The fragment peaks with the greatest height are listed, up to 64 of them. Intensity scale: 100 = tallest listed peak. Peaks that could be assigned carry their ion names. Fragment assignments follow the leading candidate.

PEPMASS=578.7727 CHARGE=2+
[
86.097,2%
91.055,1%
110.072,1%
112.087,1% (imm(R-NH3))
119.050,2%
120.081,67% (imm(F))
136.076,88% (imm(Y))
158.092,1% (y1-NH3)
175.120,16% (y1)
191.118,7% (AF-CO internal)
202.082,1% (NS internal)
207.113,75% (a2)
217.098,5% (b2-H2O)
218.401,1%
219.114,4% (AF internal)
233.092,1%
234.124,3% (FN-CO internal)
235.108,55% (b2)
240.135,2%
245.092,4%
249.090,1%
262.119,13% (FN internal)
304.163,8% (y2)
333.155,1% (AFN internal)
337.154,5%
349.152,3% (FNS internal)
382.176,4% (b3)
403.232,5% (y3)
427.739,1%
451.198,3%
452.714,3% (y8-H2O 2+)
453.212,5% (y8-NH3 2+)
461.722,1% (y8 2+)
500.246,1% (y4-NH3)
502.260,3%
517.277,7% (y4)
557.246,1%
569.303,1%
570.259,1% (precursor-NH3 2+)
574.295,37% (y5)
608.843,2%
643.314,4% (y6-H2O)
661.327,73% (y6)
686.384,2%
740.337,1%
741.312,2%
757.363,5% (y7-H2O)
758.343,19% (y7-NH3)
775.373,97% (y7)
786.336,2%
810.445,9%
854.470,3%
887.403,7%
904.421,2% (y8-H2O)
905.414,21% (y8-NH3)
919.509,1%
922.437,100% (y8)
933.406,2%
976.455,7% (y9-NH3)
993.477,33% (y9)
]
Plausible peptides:
1) YAFNSGNVER [0.99]
Elemental formula: C50H73N15O17
Monoisotopic mass: 1155.5309 Da
Precursor mass error: -0.0 ppm
Precursor neutral mass: 1155.531 Da
Order taken from the database: none

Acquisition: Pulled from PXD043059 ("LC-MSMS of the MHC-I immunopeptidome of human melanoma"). Taxonomy: Homo sapiens. Experimental condition: extract: MHC class I immunoprecipitated peptides. The peptides under study were measured in the absence of a protease digestion step. Spectra from orbitrap.